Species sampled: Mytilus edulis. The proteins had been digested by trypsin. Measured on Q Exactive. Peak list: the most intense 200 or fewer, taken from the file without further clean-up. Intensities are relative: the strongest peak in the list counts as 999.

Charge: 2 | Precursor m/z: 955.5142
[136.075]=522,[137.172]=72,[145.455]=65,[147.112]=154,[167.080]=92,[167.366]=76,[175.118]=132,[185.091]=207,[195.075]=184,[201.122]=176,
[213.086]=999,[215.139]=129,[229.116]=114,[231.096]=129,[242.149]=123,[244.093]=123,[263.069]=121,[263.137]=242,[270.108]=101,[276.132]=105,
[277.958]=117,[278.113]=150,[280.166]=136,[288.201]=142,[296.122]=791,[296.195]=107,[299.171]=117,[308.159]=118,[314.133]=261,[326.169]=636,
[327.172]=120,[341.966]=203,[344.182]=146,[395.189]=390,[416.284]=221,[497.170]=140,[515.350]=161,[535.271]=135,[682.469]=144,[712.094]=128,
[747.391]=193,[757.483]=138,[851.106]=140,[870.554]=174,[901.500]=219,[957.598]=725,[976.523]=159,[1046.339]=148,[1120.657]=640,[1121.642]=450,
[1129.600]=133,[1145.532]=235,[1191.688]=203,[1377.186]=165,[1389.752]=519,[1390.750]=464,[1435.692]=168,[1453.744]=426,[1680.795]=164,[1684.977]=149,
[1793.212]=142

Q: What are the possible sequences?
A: ETLIDM(+15.99)AYSLIEVGLVK
Reliability: high, 99%

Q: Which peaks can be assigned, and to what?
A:
136.075 imm Y
147.112 y(1)
213.086 b(2)-H2O
231.096 b(2)
326.169 b(3)-H2O
327.172 b(3)-H2O+i
344.182 b(3)
416.284 y(4)
497.170 DM(+15.99)AY internal
515.350 y(5)
757.483 y(7)
870.554 y(8)
957.598 y(9)
1120.657 y(10)
1191.688 y(11)
1389.752 y(13)-CH4SO
1390.750 y(13)-CH4SO+i
1453.744 y(13)

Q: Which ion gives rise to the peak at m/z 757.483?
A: Assignment for m/z 757.483: y(7), i.e. the last 7 residues (IEVGLVK), charge 1+.

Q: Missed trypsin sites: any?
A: None.

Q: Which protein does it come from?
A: NAD-dependent epimerase/dehydratase domain-containing protein (MEDL_32712, A0A8S3SEA7), residues 334 to 350.

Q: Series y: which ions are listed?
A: y1, y4, y5, y7, y8, y9, y10, y11 and y13.